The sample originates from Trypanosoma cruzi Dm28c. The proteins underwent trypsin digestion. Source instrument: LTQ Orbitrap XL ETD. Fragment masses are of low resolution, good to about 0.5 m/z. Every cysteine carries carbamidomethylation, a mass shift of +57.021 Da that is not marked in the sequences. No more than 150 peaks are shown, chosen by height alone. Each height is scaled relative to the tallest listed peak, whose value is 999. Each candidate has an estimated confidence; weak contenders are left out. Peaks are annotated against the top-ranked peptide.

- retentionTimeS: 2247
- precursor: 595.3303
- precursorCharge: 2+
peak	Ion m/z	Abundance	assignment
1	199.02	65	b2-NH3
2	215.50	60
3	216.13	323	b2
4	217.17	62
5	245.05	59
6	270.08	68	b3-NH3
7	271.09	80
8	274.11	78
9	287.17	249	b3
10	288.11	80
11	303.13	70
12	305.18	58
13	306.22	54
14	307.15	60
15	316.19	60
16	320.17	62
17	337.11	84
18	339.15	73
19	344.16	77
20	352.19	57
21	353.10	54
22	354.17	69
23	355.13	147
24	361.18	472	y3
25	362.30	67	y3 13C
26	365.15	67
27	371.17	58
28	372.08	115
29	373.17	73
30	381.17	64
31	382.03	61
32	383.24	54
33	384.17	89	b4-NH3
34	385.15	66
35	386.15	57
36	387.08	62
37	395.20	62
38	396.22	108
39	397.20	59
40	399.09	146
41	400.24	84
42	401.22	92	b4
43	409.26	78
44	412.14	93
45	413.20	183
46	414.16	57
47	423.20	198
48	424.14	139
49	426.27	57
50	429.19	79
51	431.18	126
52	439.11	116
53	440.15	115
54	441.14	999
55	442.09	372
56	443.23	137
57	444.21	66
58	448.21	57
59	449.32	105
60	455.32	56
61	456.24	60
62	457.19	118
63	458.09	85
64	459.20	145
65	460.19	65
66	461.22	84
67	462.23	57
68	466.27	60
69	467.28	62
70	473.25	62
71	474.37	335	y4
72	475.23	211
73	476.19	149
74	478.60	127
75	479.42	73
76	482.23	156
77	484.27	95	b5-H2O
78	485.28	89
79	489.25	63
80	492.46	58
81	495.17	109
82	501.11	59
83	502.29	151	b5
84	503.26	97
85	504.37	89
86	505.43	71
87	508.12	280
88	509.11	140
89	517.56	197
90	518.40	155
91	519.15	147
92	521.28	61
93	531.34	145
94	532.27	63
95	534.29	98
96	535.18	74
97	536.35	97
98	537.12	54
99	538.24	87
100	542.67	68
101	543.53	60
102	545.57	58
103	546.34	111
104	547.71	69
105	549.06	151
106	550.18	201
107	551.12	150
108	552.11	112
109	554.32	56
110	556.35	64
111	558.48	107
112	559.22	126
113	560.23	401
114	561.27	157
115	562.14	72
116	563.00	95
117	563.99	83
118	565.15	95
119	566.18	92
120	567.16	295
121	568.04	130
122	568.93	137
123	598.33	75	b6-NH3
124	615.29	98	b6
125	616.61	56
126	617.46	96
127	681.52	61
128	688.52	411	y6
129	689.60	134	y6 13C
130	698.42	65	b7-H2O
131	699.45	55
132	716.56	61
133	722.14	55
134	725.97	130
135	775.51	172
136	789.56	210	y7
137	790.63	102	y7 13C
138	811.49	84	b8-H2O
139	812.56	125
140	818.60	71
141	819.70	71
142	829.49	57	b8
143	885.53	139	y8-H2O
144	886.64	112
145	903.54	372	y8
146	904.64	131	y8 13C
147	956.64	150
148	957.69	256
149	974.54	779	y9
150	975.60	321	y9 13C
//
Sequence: SQANTLTLSVR [99%]
PTMs: none; Formula: C49H88N16O18; Intensity explained: 27%; Neutral mass: 1188.646 Da